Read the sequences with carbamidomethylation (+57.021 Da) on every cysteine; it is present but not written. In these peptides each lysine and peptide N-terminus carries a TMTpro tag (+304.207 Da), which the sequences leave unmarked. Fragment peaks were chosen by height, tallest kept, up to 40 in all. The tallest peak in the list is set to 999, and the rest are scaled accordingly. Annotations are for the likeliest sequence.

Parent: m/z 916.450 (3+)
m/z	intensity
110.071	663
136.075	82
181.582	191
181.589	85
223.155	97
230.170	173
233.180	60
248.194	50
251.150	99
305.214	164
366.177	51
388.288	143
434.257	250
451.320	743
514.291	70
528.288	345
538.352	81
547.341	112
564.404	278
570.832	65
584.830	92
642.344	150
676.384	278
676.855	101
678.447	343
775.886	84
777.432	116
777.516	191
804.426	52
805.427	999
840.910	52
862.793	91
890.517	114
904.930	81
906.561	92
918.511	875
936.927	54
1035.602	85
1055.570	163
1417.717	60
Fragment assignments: y1 451.320, y2 564.404, y3 678.447, y4 777.516, y5 906.561, y6 1035.602, b1 434.257, b2 547.341, b3 676.384, b4 805.427, b5 918.511, b6 1055.570, b6^2 528.288, b7^2 584.830, b8^2 642.344, b9-98^2 676.855, b13-98^2 936.927, a4 777.432, a5 890.517, int. IH-28 223.155, int. IH 251.150, int. HID 366.177, Imm-H 110.071, cleaved tag 305.214
Putative peptide: ELEEIHIDS(+79.97)M(+15.99)DEEVNIK (99%)
Chemical formula: C102[13C]14H190N23[15N]4O44PS
Monoisotopic mass: 2746.3269 Da
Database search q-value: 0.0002
Protein match: Protein kinase domain-containing protein (PF3D7_1112100, Q8IIP2)
Taxon: Plasmodium falciparum
Stretches of unproven order: S9-D11

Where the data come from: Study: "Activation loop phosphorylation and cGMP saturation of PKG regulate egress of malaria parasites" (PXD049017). Origin (species): Plasmodium falciparum 3D7. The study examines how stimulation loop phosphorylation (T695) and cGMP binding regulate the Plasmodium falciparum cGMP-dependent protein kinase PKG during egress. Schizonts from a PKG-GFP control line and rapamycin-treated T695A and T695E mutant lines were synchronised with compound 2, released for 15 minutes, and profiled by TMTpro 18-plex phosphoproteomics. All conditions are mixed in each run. The sample: strain: 3D7; material: schizonts; treatment: compound 2 for 2 h then washout for 15 min; extract: phosphopeptides (SMOAC TiO2 and Fe-NTA), high pH reversed-phase fraction; tmt mix: PKG-GFP control, pkg T695A and pkg T695E lines (rapamycin treated), 3 biological x 2 technical replicates; fraction: 4. Digestion of the proteins employed trypsin. Recorded with HCD fragmentation (instrument: Orbitrap Eclipse).